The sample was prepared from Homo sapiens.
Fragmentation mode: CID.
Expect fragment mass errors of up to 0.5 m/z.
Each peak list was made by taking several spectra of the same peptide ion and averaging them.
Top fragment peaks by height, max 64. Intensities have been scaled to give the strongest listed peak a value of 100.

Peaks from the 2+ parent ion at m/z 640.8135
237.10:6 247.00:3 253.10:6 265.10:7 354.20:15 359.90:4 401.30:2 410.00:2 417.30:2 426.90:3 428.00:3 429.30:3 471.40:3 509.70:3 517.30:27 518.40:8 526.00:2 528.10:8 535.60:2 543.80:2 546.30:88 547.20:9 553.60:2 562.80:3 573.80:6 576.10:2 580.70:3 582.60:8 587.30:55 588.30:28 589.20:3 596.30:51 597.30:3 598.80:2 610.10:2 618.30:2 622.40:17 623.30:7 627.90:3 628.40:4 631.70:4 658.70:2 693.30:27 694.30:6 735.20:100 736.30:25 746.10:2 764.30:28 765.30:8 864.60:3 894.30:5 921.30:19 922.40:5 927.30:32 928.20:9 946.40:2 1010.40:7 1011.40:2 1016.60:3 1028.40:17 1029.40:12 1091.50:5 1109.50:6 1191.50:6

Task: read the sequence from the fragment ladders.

From precursor m/z 640.8135 and charge 2+, the neutral mass comes to 1279.612 Da.

Starting from water plus a proton (19.018), the y series reads from the C-terminus:
y 253.10: +234.08 = a gap, left open
y 354.20: +101.10 = T
y 517.30: +163.10 = Y
y 735.20: +217.90 = a gap (could be A + F, or A + M(+15.99), or C + D, or M + S, in either order)
y 921.30: +186.10 = a gap (could be W, or A + D, or E + G, or S + V, in either order)
Last y ion to whole peptide (MH+): 359.32 = a gap, left open

b ions: N-terminus first, starting mass one proton (1.007):
b2 247.00: +245.99 = a gap (could be D + M, or F + V, or M(+15.99) + V, in either order)
b4 417.30: +170.30 = a gap (could be A + V, or G + L/I, in either order)
b5 546.30: +129.00 = E
b6 693.30: +147.00 = F
b7 764.30: +71.00 = A
b8 927.30: +163.00 = Y
b9 1028.40: +101.10 = T
b10 1191.50: +163.10 = Y
MH+ - H2O - last b ion: 71.11 = A

Given the precursor mass, the b ion at 247.00 and the y ion at 921.30 break bonds that are 113.33 apart: L/I
Given the precursor mass, the b ion at 417.30 and the y ion at 921.30 break bonds that are 56.97 apart: G

Result: (245.99 Da)LGEFAYTYA, incomplete where a mass is shown. L stands for leucine or isoleucine, which have the same mass.

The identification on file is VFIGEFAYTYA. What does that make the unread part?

The gap of 245.99 is VF, calculated 246.137.
Peptide mass: 1279.612 Da (calculated).

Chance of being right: 99%
Peak assignments: {"b2": 247.00, "y2": 253.10, "y3": 354.20, "b4": 417.30, "y4": 517.30, "y4 iso1": 518.40, "b5-H2O": 528.10, "b5": 546.30, "b5 iso1": 547.20, "prec-H2O++": 631.70, "b6": 693.30, "b6 iso1": 694.30, "y6": 735.20, "y6 iso1": 736.30, "b7": 764.30, "b7 iso1": 765.30, "y8": 921.30, "y8 iso1": 922.40, "b8": 927.30, "b8 iso1": 928.20, "b9-H2O": 1010.40, "b9-H2O iso1": 1011.40, "b9": 1028.40, "b9 iso1": 1029.40, "b10": 1191.50}